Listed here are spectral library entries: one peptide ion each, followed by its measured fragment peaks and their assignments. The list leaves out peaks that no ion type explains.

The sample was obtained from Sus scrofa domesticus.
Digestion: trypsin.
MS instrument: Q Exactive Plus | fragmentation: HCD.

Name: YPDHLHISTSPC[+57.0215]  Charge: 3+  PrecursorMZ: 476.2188
<pre>
276.1010: 999 (y2)
179.0484: 874 (y1)
136.0757: 526 (imm(Y))
763.3508: 299 (b6)
133.0430: 259 (imm(C(cam)))
567.2719: 240 (b10-H2O++)
382.1794: 202 (b6++)
482.2365: 196 (b8++)
523.7555: 167 (b9-H2O++)
438.7212: 158 (b7++)
473.2321: 145 (b8-H2O++)
110.0715: 128 (imm(H))
876.4344: 111 (b7)
600.2871: 98 (internal PDHLH)
713.3723: 90 (internal PDHLHI)
532.7605: 77 (b9++)
576.2746: 63 (b10++)
233.1281: 62 (a2)
626.2933: 51 (b5)
735.3549: 51 (a6)
251.1502: 50 (internal HL)
185.0922: 48 (internal SP)
</pre>
Conf.: very high

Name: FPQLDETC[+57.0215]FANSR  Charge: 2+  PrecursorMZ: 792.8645
<pre>
1099.4418: 999 (y9)
1212.5184: 455 (y10)
719.3229: 412 (y12++)
101.0712: 326 (imm(Q))
226.1183: 323 (internal PQ)
984.4189: 280 (y8)
120.0808: 272 (imm(F))
373.1876: 266 (b3)
855.3755: 258 (y7)
217.1334: 241 (a2)
754.3297: 198 (y6)
245.1283: 159 (b2)
1340.5795: 151 (y11)
601.2969: 145 (b5)
339.2019: 131 (internal PQL)
</pre>
Conf.: high